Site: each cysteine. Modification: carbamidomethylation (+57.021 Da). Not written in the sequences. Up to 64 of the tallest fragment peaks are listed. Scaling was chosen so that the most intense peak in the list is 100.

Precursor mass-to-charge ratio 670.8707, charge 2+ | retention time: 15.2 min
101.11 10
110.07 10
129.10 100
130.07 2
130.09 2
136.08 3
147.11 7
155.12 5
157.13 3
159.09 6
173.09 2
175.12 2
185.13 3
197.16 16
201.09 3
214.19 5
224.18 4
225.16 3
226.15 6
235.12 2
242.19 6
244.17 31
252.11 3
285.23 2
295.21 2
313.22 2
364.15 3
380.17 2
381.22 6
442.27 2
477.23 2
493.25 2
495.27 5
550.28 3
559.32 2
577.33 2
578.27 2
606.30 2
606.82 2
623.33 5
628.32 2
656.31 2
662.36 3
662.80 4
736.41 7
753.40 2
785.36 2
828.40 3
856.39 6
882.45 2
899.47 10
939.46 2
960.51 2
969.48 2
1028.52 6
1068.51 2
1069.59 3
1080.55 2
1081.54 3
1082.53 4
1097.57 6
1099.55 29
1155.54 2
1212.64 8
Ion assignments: 147.11 y1+ +K | 244.17 y2+ +P | 381.22 y3+ +H | 495.27 y4+ +N | 623.33 y5+ +Q | 736.41 y6+ +L | 899.47 y7+ +Y | 1028.52 y8+ +E | 1099.55 y9+ +A | 550.28 y9++ | 1212.64 y10+ +I | 606.82 y10++ | 242.19 b2+ +KI | 313.22 b3+ +A | 442.27 b4+ +E | 960.51 b8+ | 1097.57 b9+ +H | 129.10 y1-H2O+ | 130.09 y1-NH3+ | 226.15 y2-H2O+ | 606.30 y5-NH3+ | 882.45 y7-NH3+ | 1081.54 y9-H2O+ | 1082.53 y9-NH3+ | 224.18 b2-H2O+ | 225.16 b2-NH3+ | 295.21 b3-H2O+ | 1080.55 b9-NH3+ | 101.11 a1+ | 214.19 a2+ | 285.23 a3+ | 662.36 precursor-NH3++ | 157.13 IA-CO internal | 173.09 AE-CO internal | 185.13 IA internal | 201.09 AE internal | 235.12 HP internal | 252.11 NH internal | 364.15 AEY internal | 380.17 QNH internal | 477.23 IAEY internal | 493.25 LQNH internal | 110.07 imm(H) | 136.08 imm(Y)
Proposed sequence: KIAEYLQNHPK
Confidence: 99%
Not ruled out: none
PTMs: none
Elemental formula: C61H97N17O17
Intensity explained: 83%
Source protein: O-acetylhomoserine/O-acetylserine sulfhydrylase (Cthe_1842, A3DGI4)
Position in protein: 304-314
Organism: Acetivibrio thermocellus
Measured neutral mass: 1339.727 Da
Likely also present: WSEGEGHAAIER [z=2] - 175.12 y1+ | 559.32 y5+ | 753.40 y7+ | 939.46 y9+ | 1068.51 y10+ | 1155.54 y11+

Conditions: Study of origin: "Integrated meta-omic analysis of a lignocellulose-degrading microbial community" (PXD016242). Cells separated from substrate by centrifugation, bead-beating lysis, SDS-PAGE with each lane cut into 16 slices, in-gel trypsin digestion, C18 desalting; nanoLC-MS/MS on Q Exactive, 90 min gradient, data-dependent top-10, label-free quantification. Experimental condition: organism: SEM1b microbial consortium (Ruminiclostridium thermocellum, Coprothermobacter proteolyticus, Methanothermobacter thermautotrophicus and others); material: cells from culture; medium: spruce cellulose medium; time: 23 h. Digestion of the proteins employed trypsin. Fragmentation: HCD; instrument: Q Exactive.